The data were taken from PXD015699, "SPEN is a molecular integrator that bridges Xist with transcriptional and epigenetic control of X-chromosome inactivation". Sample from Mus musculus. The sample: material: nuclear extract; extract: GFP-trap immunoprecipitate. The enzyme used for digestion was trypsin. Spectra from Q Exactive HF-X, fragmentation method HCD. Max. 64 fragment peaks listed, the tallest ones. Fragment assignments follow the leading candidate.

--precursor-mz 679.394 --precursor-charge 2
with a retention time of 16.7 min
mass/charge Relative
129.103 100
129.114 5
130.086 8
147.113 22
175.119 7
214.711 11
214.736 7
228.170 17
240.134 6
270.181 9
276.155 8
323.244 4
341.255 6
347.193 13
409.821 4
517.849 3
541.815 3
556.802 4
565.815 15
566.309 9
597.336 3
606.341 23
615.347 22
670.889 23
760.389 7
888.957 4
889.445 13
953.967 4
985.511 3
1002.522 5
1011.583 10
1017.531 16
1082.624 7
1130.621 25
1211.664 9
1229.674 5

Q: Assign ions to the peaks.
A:
147.113  y(1)+
276.155  y(2)+
347.193  y(3)+
760.389  y(6)+
889.445  y(7)+
1017.531  y(8)+
1130.621  y(9)+
565.815  y(9)++
228.170  b(2)+
341.255  b(3)+
1011.583  b(8)+
1082.624  b(9)+
541.815  b(9)++
1211.664  b(10)+
606.341  b(10)++
129.103  y(1)-H2O+
130.086  y(1)-NH3+
556.802  y(9)-H2O++
323.244  b(3)-H2O+
597.336  b(10)-H2O++
670.889  parent-NH3++
129.114  imm. R

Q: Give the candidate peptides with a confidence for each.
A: VKLKERQEAEK (0.98)

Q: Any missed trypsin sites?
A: Missed cleavage count: 3; located after K2, K4 and R6.